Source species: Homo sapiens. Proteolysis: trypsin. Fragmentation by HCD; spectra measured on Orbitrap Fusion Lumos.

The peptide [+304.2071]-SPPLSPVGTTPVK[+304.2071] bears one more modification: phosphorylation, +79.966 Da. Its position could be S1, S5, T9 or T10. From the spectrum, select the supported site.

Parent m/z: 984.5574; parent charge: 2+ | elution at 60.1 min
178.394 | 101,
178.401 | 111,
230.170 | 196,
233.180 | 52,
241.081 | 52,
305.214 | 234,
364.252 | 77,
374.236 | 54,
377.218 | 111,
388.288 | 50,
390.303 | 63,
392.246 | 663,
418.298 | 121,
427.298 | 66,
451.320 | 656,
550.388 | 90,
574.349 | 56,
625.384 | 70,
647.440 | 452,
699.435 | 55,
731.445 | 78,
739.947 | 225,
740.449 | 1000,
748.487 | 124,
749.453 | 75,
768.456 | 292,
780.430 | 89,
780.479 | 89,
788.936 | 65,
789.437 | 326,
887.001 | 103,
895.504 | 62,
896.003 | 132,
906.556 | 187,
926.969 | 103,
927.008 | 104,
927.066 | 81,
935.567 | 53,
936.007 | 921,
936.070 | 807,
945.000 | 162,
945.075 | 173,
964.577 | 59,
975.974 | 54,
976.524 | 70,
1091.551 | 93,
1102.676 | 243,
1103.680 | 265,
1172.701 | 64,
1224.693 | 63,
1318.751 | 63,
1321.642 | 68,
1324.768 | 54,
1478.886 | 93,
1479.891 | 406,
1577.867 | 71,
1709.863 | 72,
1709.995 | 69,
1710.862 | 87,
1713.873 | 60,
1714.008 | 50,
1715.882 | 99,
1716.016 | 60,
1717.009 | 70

It sits on S5: [+304.2071]-SPPLS[+79.9663]PVGTTPVK[+304.2071]. The modification must be on S5, not on S1, to fit b1 at 392.246, b4 at 699.435 and y12++ at 788.936. S5 accounts for y6 at 906.556 and y8 at 1102.676, which T9 cannot do. The evidence from y4 at 748.487, y6 at 906.556 and y8 at 1102.676 fits S5 and not T10.

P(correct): 0.99
What each peak is:
b1 392.246
y1 451.320
y3 647.440
b5-H3PO4 768.456
y8 isotope 1103.680
y8 1102.676
whole tag 305.214
y12-H3PO4++ 739.947
y6 906.556
y4 748.487
y12-H3PO4 1478.886
y2 550.388
y12-NH3++ 780.430
a1 364.252
y12++ 788.936
b7-H3PO4 964.577
b4 699.435
precursor-H3PO4++ 935.567